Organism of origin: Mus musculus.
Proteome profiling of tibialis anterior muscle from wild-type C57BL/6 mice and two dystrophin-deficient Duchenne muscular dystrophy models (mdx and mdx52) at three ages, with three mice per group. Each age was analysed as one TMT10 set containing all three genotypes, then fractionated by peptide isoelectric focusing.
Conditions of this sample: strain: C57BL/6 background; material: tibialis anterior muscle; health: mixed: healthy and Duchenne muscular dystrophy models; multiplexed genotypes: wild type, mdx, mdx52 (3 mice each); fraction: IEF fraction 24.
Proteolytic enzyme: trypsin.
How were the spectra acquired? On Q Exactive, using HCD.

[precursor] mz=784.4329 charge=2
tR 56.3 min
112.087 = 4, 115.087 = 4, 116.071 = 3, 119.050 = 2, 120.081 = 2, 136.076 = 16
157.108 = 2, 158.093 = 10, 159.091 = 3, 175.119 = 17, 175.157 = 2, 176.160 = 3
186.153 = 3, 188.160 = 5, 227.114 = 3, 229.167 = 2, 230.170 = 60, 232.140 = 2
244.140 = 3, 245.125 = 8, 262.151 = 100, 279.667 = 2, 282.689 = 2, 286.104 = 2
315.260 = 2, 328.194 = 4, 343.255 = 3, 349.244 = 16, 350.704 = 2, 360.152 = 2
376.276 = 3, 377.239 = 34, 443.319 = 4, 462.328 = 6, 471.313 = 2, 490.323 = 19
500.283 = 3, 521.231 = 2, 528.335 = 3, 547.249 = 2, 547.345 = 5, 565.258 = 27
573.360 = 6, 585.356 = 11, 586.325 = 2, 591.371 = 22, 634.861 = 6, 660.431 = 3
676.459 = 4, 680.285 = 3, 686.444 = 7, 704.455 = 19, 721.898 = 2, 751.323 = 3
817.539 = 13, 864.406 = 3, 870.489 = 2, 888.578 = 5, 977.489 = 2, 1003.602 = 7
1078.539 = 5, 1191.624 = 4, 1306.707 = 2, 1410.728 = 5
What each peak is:
175.12,y1
262.15,y2
565.26,y5
680.29,y6
751.32,y7
864.41,y8
977.49,y9
1078.54,y10
1191.62,y11
377.24,b1
490.32,b2
591.37,b3
704.46,b4
817.54,b5
888.58,b6
1003.60,b7
1306.71,b10
157.11,y1-H2O
158.09,y1-NH3
244.14,y2-H2O
245.13,y2-NH3
360.15,y3-NH3
547.25,y5-H2O
573.36,b3-H2O
686.44,b4-H2O
349.24,a1
462.33,a2
676.46,a4
112.09,immonium R-NH3
120.08,immonium F
230.17,cleaved tag
Assignment: [TMT6plex]-FITLLADTSDSR [0.99]
Modifications: a TMT 6/10/11-plex tag on the N-terminus; Matched intensity: 79%; Backbone bonds with an ion: 9 of 11; Organism: Mus musculus; Neutral mass: 1566.851 Da; Residues the ladder does not order: T8-D10